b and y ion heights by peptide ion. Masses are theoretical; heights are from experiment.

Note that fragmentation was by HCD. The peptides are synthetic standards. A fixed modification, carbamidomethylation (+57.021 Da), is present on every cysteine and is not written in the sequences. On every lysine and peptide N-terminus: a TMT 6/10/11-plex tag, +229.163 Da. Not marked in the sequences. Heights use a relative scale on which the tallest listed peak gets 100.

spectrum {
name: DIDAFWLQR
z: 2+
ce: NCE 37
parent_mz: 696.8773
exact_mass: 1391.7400
         m/z         相対強度           帰属
======================================
     175.119           56           y1
     303.178            9           y2
     345.197           50           b1
     416.262            7           y3
     458.281           11           b2
     573.308           76           b3
     602.341           10           y4
     644.345           52           b4
     749.409            8           y5
     791.414          100           b5
     820.446           92           y6
     935.473           18           y7
     977.493           41           b6
    1048.557           38           y8
    1090.577           14           b7
    1218.636            8           b8
}

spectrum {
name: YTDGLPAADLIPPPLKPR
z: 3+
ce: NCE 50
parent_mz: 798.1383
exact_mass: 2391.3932
         m/z         相対強度           帰属
======================================
     175.119           12           y1
     272.172           13           y2
     393.234           23           b1
     420.287            8       y5(2+)
     468.813           11       y6(2+)
     494.281           10           b2
     609.308           74           b3
     629.430            3           y3
     666.330          100           b4
     742.514            2           y4
     779.414           53           b5
     839.566           18           y5
     936.619           14           y6
     947.504            3           b7
    1018.541            1           b8
    1033.672           17           y7
    1133.568            7           b9
}

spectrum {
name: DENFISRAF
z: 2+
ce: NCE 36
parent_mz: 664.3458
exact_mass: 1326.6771
         m/z         相対強度           帰属
======================================
     237.123            9           y2
     345.197           27           b1
     393.224            4           y3
     474.240           19           b2
     480.257           11           y4
     546.288           37       b7(2+)
     581.806            9       b8(2+)
     588.283           62           b3
     593.341           11           y5
     735.351          100           b4
     740.409           12           y6
     848.435           35           b5
     854.452           25           y7
     935.467           16           b6
     983.495           55           y8
}

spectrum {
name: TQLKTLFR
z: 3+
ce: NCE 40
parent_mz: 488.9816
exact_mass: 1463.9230
         m/z         相対強度           帰属
======================================
     175.119          100           y1
     322.187            9           y2
     331.218           14           b1
     435.271            4           y3
     447.292            5       y5(2+)
     459.276           21           b2
     465.313           38       b4(2+)
     503.834            5       y6(2+)
     515.837           49       b5(2+)
     536.319            5           y4
     567.863            9       y7(2+)
     572.379           32       b6(2+)
     645.913           17       b7(2+)
     893.577            1           y5
}

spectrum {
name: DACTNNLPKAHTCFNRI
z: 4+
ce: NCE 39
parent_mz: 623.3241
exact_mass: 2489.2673
         m/z         相対強度           帰属
======================================
     132.102            3           y1
     288.203            3           y2
     345.197           27           b1
     402.246            3           y3
     416.234           36           b2
     474.229            4       y7(2+)
     509.748            4       y8(2+)
     529.299            3      y11(3+)
     549.314            8           y4
     560.968            1      b11(3+)
     576.265           56           b3
     677.313           25           b4
     688.377            8       y9(2+)
     709.345           14           y5
     736.903          100      y10(2+)
     772.419            2      b10(2+)
     791.356           32           b5
     793.445            6      y11(2+)
     810.393           22           y6
     850.467            4      y12(2+)
     905.398           37           b6
     947.452            7           y7
    1018.489            9           y8
}

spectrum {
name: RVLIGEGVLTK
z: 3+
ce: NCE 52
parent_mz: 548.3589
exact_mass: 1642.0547
         m/z         相対強度           帰属
======================================
     193.639           46       b1(2+)
     243.174            8       b2(2+)
     299.716           15       b3(2+)
     356.258            8       b4(2+)
     376.276           79           y1
     384.768           16       b5(2+)
     386.271           38           b1
     449.290           40       b6(2+)
     477.323          100           y2
     477.800           32       b7(2+)
     485.340           12           b2
     527.335            3       b8(2+)
     590.407           33           y3
     598.424           18           b3
     711.508            6           b4
     746.497            3           y5
     768.529           11           b5
     897.572           21           b6
     954.593           22           b7
}

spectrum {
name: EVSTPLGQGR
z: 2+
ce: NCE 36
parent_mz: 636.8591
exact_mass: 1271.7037
         m/z         相対強度           帰属
======================================
     175.119           52           y1
     232.140            9           y2
     359.213           77           b1
     417.220           11           y4
     458.281           38           b2
     545.313           43           b3
     627.357           60           y6
     646.361          100           b4
     728.405           17           y7
     815.437           57           y8
     856.498           37           b6
     913.519           27           b7
     914.505           89           y9
    1041.578           13           b8
}

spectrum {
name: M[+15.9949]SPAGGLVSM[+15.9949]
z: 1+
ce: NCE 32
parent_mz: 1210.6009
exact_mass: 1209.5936
         m/z         相対強度           帰属
======================================
     166.053            4           y1
     253.085           14           y2
     352.154            6           y3
     377.206           57           b1
     464.238           68           b2
     465.238            9           y4
     561.290            3           b3
     579.281            4           y6
     632.328           43           b4
     689.349           24           b5
     746.370           40           b6
     747.371           34           y8
     834.403           17           y9
     859.455           96           b7
     958.523          100           b8
    1045.555           44           b9
}

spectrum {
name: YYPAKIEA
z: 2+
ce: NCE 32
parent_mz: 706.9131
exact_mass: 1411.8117
         m/z         相対強度           帰属
======================================
     393.234          100           b1
     429.268            4       y6(2+)
     510.800            5       y7(2+)
     541.326           48       b5(2+)
     556.297           92           b2
     597.868           43       b6(2+)
     653.350            2           b3
     662.389           85       b7(2+)
     689.440           15           y4
     724.387            7           b4
     760.477            6           y5
     857.529           91           y6
    1020.593           39           y7
}